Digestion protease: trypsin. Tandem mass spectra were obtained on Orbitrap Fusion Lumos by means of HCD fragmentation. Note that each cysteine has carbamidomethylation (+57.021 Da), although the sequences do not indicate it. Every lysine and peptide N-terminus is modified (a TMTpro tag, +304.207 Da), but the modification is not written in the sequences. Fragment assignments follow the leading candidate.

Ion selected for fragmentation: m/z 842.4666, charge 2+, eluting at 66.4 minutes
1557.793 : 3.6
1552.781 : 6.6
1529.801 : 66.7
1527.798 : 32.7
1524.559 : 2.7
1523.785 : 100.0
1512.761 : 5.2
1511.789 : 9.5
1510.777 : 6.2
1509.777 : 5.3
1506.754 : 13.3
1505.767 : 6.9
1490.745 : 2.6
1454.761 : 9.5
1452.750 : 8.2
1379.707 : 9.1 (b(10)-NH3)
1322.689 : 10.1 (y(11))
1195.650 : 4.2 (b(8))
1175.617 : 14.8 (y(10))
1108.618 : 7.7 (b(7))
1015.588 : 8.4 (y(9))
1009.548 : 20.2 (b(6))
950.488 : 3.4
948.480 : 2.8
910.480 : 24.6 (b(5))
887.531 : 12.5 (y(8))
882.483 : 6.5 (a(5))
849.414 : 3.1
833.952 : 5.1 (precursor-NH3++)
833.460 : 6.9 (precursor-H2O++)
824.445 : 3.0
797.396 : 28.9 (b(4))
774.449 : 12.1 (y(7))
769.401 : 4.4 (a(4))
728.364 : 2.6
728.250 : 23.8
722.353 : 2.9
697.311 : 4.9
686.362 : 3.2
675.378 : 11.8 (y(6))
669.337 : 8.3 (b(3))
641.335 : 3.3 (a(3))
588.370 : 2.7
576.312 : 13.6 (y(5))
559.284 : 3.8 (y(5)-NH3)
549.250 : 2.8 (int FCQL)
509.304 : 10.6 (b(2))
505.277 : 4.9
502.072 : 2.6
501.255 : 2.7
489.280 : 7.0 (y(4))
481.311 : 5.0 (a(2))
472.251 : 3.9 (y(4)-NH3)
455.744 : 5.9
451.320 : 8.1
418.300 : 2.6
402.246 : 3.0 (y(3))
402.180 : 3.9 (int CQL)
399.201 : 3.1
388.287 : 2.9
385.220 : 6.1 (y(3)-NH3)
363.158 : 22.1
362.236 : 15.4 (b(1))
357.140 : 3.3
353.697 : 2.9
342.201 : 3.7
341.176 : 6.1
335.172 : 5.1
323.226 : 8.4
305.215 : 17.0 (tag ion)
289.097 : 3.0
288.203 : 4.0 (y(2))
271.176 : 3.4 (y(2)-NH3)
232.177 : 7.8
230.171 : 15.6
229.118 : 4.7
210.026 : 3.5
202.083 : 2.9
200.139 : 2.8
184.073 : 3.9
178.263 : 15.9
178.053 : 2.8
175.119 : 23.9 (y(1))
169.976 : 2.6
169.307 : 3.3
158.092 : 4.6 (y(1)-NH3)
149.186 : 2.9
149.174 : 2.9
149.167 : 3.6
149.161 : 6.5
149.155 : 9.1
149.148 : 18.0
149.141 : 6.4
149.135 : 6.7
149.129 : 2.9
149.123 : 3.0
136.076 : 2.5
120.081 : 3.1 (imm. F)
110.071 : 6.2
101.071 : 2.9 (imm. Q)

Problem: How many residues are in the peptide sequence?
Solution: The peptide is 12 residues long.

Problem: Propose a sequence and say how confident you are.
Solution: GFCQLVVSSNLR
Match probability: 99%

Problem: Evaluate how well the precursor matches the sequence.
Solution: From the calculated m/z, 842.4622, an error of +5.2 ppm follows.

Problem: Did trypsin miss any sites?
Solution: Zero.

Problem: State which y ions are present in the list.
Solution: y1, y2, y3, y4, y5, y6, y7, y8, y9, y10 and y11.